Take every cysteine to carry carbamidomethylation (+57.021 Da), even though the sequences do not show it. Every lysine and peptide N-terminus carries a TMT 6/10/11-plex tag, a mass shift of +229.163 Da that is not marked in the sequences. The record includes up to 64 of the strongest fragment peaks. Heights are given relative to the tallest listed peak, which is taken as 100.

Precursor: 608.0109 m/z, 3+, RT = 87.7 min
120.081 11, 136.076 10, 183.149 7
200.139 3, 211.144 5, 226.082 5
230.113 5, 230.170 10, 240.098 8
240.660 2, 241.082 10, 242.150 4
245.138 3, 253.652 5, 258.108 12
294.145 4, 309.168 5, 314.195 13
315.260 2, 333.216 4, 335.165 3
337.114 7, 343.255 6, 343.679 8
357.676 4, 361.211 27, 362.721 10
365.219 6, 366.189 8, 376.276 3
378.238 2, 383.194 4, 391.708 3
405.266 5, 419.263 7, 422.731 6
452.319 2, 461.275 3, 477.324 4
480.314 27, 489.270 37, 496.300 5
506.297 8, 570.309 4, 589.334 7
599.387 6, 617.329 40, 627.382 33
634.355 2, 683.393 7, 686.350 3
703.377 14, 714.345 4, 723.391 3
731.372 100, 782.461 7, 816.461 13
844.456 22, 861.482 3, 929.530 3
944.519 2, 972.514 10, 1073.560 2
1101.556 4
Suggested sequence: NPEIVFVADMTK (confidence 0.90)
Formula: C77[13C]8H138N16[15N]2O23S; Calculated mass: 1821.0112 Da; Explained intensity: 8%; Source protein: Intermembrane lipid transfer protein VPS13A (VPS13A, Q96RL7); Protein positions: 1560-1571; Observed mass: 1821.011 Da; Order taken from the database: N1-E3, V7-A8, D9-M10
Annotated peaks: 120.08 immonium F, 230.17 intact tag, 683.39 b(4), 782.46 b(5), 570.31 b(3), 477.32 y(2), 376.28 y(1), 929.53 b(6), 723.39 y(4)

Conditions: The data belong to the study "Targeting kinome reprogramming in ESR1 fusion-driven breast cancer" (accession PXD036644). The study's record names Homo sapiens and Mus musculus. Experimental condition: material: patient-derived xenograft tumor; clinical group: ER-positive breast cancer; fraction: 05. The protease here was trypsin. Peptides were fragmented with HCD and the spectra were recorded on LTQ Orbitrap.